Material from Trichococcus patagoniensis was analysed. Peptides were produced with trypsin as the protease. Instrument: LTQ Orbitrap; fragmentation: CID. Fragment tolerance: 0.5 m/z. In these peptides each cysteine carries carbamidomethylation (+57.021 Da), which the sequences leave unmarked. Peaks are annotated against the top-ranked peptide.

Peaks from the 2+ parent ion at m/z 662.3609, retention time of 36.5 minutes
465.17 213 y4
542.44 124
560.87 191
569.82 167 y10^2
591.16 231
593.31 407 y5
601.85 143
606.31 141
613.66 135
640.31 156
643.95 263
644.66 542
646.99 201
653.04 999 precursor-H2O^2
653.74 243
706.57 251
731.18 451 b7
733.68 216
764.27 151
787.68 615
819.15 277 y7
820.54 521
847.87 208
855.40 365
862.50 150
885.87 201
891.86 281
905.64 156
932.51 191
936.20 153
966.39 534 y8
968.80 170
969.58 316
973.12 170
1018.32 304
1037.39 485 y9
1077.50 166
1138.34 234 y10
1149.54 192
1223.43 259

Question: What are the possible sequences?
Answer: GQTAFIIQNFGK [0.99]

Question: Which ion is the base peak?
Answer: m/z: 653.04 | Ion: precursor-H2O^2 | Description: the whole peptide after loss of water

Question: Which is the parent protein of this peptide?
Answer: Nucleoside ABC transporter membrane protein (C8U37_10731, A0A2T5ILF9), residues 124 to 135.

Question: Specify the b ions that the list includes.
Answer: b7.

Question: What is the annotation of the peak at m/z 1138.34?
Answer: Peak at m/z 1138.34, assigned y10: the last 10 residues (TAFIIQNFGK), charge 1+.